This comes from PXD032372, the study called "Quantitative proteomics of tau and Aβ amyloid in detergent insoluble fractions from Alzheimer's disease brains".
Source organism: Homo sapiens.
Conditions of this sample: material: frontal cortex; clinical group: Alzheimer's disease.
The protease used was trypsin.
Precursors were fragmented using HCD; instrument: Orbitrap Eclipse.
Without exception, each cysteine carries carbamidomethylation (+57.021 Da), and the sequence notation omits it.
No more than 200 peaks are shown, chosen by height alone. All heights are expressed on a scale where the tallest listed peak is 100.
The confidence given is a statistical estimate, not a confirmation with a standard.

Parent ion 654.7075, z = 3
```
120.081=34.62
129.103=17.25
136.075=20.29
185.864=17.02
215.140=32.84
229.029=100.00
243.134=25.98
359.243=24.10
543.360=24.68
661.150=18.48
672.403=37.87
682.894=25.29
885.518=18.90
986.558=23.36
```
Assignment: LEEIIHQITNVEALIAR (fairly confident, 90%)
Formula: C87H148N24O27
Calculated mass: 1961.0946 Da
Mass error: +3.1 ppm
Explained intensity: 51%
Bond coverage: 7 of 16
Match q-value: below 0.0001
Protein match: Rab3 GTPase-activating protein catalytic subunit (RAB3GAP1, Q15042)
Organism: Homo sapiens
Neutral mass: 1961.101 Da
Stretches of unproven order: L1-E2, E3-I5, H6-I8, N10-V11, A13-L14, I15-R17
Fragment ions: a2 215.140, b2 243.134, y3 359.243, y5 543.360, y6 672.403, y12 2+ 682.894, y8 885.518, y9 986.558